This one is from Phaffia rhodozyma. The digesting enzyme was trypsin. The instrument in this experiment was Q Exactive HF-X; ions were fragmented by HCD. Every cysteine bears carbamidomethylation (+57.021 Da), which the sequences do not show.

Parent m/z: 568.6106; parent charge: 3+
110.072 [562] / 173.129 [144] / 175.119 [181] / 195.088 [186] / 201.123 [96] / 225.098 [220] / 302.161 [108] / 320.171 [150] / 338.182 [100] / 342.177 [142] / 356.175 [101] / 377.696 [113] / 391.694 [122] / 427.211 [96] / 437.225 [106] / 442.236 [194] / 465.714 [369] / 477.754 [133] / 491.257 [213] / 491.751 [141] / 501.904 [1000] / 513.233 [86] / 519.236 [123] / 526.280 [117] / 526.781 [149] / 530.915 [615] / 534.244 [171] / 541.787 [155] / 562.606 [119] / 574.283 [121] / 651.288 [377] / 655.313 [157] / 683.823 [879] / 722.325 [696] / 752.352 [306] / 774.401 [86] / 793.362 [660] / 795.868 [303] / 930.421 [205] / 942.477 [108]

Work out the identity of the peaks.
y1 175.119 | y5 491.257 | y6 651.288 | y7 722.325 | y8 793.362 | y9 930.421 | y9++ 465.714 | y10++ 534.244 | y11++ 655.313 | y12++ 683.823 | y13++ 752.352 | y13+++ 501.904 | y14++ 795.868 | y14+++ 530.915 | b2 201.123 | b3 338.182 | b6 774.401 | b8++ 491.751 | b3-H2O 320.171 | a2 173.129 | p-H2O+++ 562.606 | int(HG) 195.088 | int(SH) 225.098 | int(HGK[GG]) 437.225 | int(HGK[GG]H) 574.283 | imm. H 110.072

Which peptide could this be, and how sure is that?
ISHGK[GG]HHAACGSATR
Conf.: firm